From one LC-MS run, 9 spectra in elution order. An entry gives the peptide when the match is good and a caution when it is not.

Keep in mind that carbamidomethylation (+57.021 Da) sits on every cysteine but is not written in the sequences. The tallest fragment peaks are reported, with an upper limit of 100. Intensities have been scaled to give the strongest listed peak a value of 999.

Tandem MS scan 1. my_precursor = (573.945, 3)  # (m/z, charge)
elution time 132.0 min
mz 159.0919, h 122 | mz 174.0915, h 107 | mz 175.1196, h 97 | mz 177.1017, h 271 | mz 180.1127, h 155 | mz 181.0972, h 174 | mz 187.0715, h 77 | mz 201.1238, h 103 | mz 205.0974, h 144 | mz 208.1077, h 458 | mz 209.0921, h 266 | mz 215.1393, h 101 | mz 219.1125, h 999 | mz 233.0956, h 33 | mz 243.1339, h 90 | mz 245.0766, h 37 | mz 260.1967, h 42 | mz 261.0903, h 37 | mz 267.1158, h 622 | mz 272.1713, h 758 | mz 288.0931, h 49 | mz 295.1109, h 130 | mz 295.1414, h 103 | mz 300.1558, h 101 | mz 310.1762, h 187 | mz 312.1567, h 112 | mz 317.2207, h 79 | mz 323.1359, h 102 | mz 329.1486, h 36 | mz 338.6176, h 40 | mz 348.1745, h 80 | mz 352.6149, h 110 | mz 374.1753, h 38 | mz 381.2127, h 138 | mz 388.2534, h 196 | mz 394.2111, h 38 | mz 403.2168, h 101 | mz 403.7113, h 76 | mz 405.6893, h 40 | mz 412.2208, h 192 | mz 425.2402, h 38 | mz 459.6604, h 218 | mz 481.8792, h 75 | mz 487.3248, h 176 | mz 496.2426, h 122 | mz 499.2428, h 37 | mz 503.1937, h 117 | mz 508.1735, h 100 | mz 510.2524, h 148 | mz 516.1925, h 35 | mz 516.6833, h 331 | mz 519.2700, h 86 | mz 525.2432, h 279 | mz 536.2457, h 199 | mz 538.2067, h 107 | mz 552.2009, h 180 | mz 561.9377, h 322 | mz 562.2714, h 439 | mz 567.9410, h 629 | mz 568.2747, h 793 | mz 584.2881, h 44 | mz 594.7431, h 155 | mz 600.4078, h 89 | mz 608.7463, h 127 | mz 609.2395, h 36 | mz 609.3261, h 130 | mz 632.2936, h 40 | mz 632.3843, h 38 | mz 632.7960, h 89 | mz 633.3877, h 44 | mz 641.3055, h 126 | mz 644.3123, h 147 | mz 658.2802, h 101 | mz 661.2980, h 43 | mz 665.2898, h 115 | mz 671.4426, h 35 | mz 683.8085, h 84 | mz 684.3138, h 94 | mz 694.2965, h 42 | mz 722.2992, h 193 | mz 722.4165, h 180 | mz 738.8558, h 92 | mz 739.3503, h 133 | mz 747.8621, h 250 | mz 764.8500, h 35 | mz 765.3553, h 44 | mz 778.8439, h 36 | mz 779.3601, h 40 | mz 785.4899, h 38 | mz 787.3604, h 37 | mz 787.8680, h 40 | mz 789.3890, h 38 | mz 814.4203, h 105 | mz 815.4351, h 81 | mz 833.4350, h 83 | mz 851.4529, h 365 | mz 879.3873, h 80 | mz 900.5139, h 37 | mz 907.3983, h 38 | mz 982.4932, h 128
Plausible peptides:
1. QPGGVDEVDNALVAGIK + a calcium ion in place of two protons (+37.947 Da) (site open) (probable, 90%)
Fragment matches:
- b2-18, 208.1077
- b2-17, 209.0921
- y2, 260.1967
- y3, 317.2207
- b4-17, 323.1359
- internal GGVD, 329.1486
- y4, 388.2534
- y5, 487.3248
- y10^2+, 519.2700
- b6-18, 536.2457
- prec-18^3+, 567.9410
- prec-17^3+, 568.2747
- y6, 600.4078
- y12-18^2+, 632.2936
- y12-17^2+, 632.7960
- y12^2+, 641.3055
- b7-18, 665.2898
- y7, 671.4426
- y15-18^2+, 738.8558
- y15-17^2+, 739.3503
- y15^2+, 747.8621
- y8, 785.4899
- y16-17^2+, 787.8680

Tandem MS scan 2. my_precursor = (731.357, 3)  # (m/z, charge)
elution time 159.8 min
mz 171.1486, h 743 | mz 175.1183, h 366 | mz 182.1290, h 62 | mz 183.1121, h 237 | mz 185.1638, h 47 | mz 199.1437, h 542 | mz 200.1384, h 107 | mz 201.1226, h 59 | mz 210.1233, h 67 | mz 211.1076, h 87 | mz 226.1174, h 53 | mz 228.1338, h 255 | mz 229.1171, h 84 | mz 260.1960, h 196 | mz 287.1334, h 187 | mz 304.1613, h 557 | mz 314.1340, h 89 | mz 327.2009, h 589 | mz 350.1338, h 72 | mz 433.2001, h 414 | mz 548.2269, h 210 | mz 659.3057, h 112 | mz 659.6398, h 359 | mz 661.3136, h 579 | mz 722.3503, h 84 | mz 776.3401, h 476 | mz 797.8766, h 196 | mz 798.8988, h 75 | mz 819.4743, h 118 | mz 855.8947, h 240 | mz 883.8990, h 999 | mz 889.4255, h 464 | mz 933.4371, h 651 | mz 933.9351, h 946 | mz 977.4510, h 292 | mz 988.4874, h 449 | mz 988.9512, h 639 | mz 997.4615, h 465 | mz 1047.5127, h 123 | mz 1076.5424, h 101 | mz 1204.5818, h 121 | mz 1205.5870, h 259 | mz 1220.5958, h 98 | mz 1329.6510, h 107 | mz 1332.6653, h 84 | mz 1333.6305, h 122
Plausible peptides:
1. VVQVGDEVEVQVLDIDEER with a sodium ion in place of a proton (+21.982 Da); the site is not settled (probable, 90%)
Fragment matches:
- a2, 171.1486
- y1, 175.1183
- b2, 199.1437
- internal VQ-28, 200.1384
- internal VE-28, 201.1226
- internal VE-18, 211.1076
- internal VQ, 228.1338
- internal VE, 229.1171
- y2-17, 287.1334
- y2, 304.1613
- b3, 327.2009
- y3, 433.2001
- y4, 548.2269
- y5, 661.3136
- y6, 776.3401
- y13^2+, 797.8766
- y15^2+, 883.8990
- y7, 889.4255
- y16^2+, 933.4371
- y16^2+ isotope, 933.9351
- b9, 977.4510
- y8, 988.4874
- y17-17^2+, 988.9512
- y17^2+, 997.4615
- b11, 1204.5818

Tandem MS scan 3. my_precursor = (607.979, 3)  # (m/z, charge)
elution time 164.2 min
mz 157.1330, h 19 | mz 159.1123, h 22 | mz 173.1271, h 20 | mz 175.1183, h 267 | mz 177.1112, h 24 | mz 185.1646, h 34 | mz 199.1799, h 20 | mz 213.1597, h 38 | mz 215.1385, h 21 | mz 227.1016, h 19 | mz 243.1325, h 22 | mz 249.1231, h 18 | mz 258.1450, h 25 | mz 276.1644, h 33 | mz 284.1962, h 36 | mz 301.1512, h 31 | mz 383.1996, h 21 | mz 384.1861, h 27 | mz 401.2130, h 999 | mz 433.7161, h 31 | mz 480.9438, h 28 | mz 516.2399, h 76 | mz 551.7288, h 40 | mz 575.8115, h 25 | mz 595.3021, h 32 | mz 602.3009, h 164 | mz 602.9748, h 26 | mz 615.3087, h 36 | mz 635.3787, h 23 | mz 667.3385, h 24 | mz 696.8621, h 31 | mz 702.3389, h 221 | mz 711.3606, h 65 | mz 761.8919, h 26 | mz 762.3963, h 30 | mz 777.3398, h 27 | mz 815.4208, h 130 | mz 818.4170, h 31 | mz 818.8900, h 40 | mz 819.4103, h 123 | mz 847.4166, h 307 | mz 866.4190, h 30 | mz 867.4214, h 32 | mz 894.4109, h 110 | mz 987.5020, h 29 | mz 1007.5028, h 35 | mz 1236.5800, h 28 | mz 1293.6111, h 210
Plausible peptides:
1. KGDELETVILSVDPER with a sodium ion in place of a proton (+21.982 Da) (unlocalised) (probable, 90%)
Fragment matches:
- y1, 175.1183
- internal VI-28, 185.1646
- internal VI, 213.1597
- internal EL-28, 215.1385
- internal PE, 227.1016
- internal EL, 243.1325
- b3, 301.1512
- y3-18, 383.1996
- y3-17, 384.1861
- y3, 401.2130
- y4, 516.2399
- b11-18^2+, 595.3021
- prec-17^3+, 602.3009
- y5, 615.3087
- y12^2+, 696.8621
- y6, 702.3389
- b13^2+, 711.3606
- b7-18, 777.3398
- y7, 815.4208
- y14^2+, 818.8900
- y15^2+, 847.4166
- a8, 866.4190
- a8 isotope, 867.4214
- b8, 894.4109
- b9, 1007.5028

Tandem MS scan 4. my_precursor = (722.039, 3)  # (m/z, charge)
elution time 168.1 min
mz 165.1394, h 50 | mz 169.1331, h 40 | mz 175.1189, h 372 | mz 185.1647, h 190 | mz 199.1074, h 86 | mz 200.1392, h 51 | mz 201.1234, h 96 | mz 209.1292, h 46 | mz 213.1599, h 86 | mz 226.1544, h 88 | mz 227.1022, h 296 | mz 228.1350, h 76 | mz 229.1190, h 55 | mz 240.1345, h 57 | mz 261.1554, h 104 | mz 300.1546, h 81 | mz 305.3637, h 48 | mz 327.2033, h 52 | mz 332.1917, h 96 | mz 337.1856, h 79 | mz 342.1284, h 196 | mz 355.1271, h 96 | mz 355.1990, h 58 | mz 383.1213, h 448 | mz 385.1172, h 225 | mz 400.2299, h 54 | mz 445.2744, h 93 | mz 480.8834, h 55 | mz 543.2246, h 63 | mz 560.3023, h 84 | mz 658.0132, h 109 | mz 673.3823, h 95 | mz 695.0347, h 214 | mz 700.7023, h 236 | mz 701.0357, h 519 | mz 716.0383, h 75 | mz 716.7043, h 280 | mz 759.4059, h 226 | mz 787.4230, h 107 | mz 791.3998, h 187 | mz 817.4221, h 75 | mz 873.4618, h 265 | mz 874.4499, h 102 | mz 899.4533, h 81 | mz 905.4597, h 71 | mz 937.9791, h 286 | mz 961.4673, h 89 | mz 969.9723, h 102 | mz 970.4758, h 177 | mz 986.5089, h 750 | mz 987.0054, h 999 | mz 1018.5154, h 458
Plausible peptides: no confident match

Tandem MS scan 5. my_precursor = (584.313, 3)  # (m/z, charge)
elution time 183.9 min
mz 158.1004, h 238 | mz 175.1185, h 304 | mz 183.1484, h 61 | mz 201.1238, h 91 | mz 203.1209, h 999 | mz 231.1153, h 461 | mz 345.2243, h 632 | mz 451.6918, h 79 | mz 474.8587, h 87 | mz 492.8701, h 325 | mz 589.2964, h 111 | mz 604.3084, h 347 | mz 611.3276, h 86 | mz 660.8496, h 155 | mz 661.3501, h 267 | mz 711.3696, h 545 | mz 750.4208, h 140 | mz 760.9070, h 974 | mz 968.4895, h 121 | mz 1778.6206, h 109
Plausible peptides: unidentified

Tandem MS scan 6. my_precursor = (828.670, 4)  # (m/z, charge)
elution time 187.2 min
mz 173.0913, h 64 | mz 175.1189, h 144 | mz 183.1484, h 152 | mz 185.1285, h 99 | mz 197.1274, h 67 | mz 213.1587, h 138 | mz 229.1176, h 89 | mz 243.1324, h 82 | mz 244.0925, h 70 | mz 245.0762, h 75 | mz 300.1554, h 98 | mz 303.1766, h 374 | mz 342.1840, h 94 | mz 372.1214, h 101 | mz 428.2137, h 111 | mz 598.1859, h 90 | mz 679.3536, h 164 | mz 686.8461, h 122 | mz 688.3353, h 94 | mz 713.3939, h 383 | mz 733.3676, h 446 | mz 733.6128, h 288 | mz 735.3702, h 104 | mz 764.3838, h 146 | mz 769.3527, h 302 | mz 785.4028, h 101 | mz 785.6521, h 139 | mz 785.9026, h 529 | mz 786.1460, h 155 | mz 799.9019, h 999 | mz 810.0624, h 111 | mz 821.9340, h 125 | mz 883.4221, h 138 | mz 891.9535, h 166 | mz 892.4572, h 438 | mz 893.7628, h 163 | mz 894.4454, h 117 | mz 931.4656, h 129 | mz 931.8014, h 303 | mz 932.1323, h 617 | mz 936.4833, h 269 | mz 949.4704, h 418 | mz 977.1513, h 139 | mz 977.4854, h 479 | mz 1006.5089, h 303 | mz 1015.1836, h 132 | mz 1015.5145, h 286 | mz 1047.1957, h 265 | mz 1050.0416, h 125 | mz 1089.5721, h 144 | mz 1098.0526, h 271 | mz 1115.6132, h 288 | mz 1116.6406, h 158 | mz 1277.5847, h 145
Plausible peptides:
1. TAPLHLDSLFPSLDAIPEQYRPDAPIEQR plus a sodium ion in place of a proton (+21.982 Da), site not determined (possible, 40%)
Fragment matches:
- b2, 173.0913
- y1, 175.1189
- internal LDA, 300.1554
- y2, 303.1766
- y11^2+, 686.8461
- y6, 713.3939
- y27^4+, 785.6521
- y13^2+, 799.9019
- y15^2+, 891.9535
- y23^3+, 893.7628
- y24^3+, 931.4656
- y24^3+ isotope, 931.8014
- y24^3+ 2nd isotope, 932.1323
- y16^2+, 949.4704
- y25^3+, 977.1513
- y27^3+, 1047.1957
- y19^2+, 1098.0526

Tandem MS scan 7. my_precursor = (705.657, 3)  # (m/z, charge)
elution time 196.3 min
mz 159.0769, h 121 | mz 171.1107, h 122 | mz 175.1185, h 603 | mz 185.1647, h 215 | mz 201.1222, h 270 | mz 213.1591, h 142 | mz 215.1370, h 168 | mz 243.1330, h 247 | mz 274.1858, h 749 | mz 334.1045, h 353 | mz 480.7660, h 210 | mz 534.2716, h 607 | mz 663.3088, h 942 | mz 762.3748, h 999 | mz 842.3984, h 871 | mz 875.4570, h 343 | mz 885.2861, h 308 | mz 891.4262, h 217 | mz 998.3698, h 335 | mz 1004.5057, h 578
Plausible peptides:
1. ADM[+15.9949]VDDAELLELVEMEVR with a sodium ion in place of a proton (+21.982 Da); the site is not settled (probable, 90%)
Fragment matches:
- a2, 159.0769
- y1, 175.1185
- internal LV-28, 185.1647
- internal LV, 213.1591
- internal EL-28, 215.1370
- internal EL, 243.1330
- y2, 274.1858
- b3, 334.1045
- y4, 534.2716
- y5, 663.3088
- y6, 762.3748
- y7, 875.4570
- b8, 885.2861
- y15^2+, 891.4262
- b9, 998.3698
- y8, 1004.5057

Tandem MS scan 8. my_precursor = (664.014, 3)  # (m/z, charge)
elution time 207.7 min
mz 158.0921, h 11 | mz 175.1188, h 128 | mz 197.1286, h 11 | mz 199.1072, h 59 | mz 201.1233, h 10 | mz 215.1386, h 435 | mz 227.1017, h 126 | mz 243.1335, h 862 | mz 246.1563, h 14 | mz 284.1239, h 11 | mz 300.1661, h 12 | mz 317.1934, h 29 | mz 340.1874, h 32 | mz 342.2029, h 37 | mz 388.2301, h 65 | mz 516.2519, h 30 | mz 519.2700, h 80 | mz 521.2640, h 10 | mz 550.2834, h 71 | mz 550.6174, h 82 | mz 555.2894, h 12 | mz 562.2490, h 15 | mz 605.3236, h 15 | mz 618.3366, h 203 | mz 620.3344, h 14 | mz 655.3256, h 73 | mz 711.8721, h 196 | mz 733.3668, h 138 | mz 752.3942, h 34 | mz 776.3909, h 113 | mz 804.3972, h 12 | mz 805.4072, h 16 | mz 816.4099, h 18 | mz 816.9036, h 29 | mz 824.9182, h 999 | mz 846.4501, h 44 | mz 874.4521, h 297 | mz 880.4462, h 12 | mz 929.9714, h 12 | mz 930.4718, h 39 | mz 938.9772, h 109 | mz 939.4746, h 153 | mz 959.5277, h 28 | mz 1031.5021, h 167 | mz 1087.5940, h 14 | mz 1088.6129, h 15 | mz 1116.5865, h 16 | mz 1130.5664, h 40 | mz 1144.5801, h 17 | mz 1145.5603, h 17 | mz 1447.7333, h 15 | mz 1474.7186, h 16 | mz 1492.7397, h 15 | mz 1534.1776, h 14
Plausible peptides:
1. IEVPEIAEQLIDVMAAAR and a sodium ion in place of a proton (+21.982 Da), position not fixed by the fragments (probable, 90%)
Fragment matches:
- y1-17, 158.0921
- y1, 175.1188
- internal VP, 197.1286
- internal PE-28, 199.1072
- a2, 215.1386
- internal PE, 227.1017
- b2, 243.1335
- y2, 246.1563
- y3-17, 300.1661
- y3, 317.1934
- internal PEI, 340.1874
- b3, 342.2029
- y4, 388.2301
- y5, 519.2700
- b5-18, 550.2834
- internal PEIAE[+21.9819], 562.2490
- y6, 618.3366
- y12^2+, 655.3256
- y13^2+, 711.8721
- y7, 733.3668
- y14^2+, 776.3909
- y15-17^2+, 816.4099
- y15^2+, 824.9182
- y8, 846.4501
- y16^2+, 874.4521
- y17-18^2+, 929.9714
- y17-17^2+, 930.4718
- y17^2+, 938.9772
- y17^2+ isotope, 939.4746
- y9, 959.5277
- b9, 1031.5021
- y10, 1087.5940
- a10, 1116.5865
- b10, 1144.5801

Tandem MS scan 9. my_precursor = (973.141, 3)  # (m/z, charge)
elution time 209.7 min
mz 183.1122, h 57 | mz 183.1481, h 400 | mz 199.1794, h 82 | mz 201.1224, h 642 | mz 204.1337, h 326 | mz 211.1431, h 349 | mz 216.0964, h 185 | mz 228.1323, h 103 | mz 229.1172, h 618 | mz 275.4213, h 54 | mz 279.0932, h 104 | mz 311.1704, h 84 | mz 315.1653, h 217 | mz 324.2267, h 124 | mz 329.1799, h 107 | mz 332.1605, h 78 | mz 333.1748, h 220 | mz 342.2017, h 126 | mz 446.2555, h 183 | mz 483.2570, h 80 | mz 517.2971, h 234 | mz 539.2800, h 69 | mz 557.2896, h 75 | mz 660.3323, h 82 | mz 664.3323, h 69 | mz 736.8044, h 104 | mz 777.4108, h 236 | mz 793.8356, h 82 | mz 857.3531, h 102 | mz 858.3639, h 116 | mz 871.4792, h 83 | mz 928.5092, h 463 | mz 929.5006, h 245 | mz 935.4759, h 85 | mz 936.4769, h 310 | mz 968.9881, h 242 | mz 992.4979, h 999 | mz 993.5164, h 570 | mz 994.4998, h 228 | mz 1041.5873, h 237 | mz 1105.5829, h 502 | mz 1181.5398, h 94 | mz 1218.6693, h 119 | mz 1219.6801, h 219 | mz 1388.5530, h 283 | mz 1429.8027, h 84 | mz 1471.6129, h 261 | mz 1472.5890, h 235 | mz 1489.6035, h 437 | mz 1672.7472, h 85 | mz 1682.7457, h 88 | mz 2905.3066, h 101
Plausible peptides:
1. DLLNTYDFPGDDTPIIIGSALM[+15.9949]ALEGK with a sodium ion in place of a proton (+21.982 Da) (unlocalised) (probable, 90%)
Fragment matches:
- internal PI-28, 183.1481
- a2, 201.1224
- y2, 204.1337
- internal PI, 211.1431
- internal NT, 216.0964
- internal LN, 228.1323
- b2, 229.1172
- internal LNT-18, 311.1704
- y3-18, 315.1653
- internal PII, 324.2267
- internal LNT, 329.1799
- internal ALM[+15.9949], 332.1605
- y3, 333.1748
- b3, 342.2017
- y4, 446.2555
- y5, 517.2971
- b5-18, 539.2800
- b5, 557.2896
- y6, 664.3323
- y7, 777.4108
- b7, 857.3531
- y9-64, 871.4792
- y10-64, 928.5092
- y9, 935.4759
- y10, 992.4979
- y11-64, 1041.5873
- y11, 1105.5829
- y12, 1218.6693
- b12, 1388.5530
- b13-18, 1471.6129
- b13-17, 1472.5890
- b13, 1489.6035

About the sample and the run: The sample was prepared from Pseudomonas aeruginosa PAO1. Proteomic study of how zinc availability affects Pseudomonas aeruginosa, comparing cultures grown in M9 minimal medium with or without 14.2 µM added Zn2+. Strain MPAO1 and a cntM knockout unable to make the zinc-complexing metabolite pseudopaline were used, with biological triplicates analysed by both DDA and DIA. Sample details: material: cells; medium: M9 minimal medium; time: 16 h (mid-log phase). The proteins were cleaved with trypsin. Instrument: Q Exactive.